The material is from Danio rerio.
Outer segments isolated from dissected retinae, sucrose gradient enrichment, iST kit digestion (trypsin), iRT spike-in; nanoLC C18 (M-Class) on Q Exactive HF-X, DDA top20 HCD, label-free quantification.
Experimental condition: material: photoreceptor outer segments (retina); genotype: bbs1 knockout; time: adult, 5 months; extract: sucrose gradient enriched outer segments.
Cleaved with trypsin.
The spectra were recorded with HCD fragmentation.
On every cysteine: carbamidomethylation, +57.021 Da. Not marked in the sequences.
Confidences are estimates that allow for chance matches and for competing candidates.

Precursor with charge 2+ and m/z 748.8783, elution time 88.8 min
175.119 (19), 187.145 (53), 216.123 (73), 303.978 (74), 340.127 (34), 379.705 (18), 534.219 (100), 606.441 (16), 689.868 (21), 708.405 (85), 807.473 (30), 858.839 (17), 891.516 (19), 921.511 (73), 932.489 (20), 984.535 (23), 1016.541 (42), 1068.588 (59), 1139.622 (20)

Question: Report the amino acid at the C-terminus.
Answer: The residue is arginine (R).

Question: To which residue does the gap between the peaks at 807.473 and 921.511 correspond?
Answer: Between the peaks lies a gap of 114.038, matching asparagine (N), for which the residue mass is 114.043.

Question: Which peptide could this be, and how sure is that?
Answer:
1. ENNAFNVSSFVLR (99%)

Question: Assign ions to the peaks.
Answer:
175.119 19 y1
187.145 53 none
216.123 73 none
303.978 74 none
340.127 34 b3-H2O
379.705 18 none
534.219 100 none
606.441 16 none
689.868 21 none
708.405 85 y6
807.473 30 y7
858.839 17 none
891.516 19 none
921.511 73 y8
932.489 20 none
984.535 23 none
1016.541 42 none
1068.588 59 y9
1139.622 20 y10

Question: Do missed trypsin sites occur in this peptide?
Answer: No, none.

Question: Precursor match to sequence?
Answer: Error +0.1 ppm vs. calculated m/z 748.8782.